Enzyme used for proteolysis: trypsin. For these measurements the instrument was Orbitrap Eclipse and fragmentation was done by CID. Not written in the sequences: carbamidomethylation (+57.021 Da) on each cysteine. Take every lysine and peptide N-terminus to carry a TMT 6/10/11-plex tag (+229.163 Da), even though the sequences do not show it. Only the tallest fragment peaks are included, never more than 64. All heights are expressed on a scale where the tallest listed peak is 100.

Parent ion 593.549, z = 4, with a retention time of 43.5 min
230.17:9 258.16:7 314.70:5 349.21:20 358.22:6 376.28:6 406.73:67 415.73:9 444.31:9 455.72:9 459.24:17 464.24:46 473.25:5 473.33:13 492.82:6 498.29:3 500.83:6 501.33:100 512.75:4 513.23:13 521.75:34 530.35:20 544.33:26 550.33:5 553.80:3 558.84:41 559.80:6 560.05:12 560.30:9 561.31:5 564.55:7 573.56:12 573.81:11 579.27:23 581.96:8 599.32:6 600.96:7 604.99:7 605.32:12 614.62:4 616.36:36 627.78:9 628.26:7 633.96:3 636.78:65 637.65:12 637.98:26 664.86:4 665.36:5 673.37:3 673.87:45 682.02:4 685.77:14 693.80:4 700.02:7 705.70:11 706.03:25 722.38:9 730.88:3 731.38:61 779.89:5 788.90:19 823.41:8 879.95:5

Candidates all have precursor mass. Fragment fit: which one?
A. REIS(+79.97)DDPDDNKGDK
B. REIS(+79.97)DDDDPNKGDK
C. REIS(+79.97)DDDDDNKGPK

Choice C, REIS(+79.97)DDDDDNKGPK. Match counts for b and y ions: 8 for A, 11 for B and 17 for C.

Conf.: high
Assigned peaks: 376.28 (y1) | 473.33 (y2) | 530.35 (y3) | 444.31 (y4^2) | 501.33 (y5^2) | 558.84 (y6^2) | 616.36 (y7^2) | 673.87 (y8^2) | 731.38 (y9^2) | 788.90 (y10^2) | 258.16 (b2^2) | 314.70 (b3^2) | 455.72 (b5^2) | 513.23 (b6^2) | 628.26 (b8^2) | 685.77 (b9^2) | 614.62 (b11^3) | 492.82 (y5-NH3^2) | 550.33 (y6-NH3^2) | 664.86 (y8-H2O^2) | 665.36 (y8-NH3^2) | 722.38 (y9-H2O^2) | 779.89 (y10-H2O^2) | 823.41 (y11-H3PO4^2) | 879.95 (y12-H3PO4^2) | 498.29 (b2-NH3) | 349.21 (b4-H3PO4^2) | 406.73 (b5-H3PO4^2) | 464.24 (b6-H3PO4^2) | 521.75 (b7-H3PO4^2) | 579.27 (b8-H3PO4^2) | 636.78 (b9-H3PO4^2) | 693.80 (b10-H3PO4^2) | 230.17 (intact tag)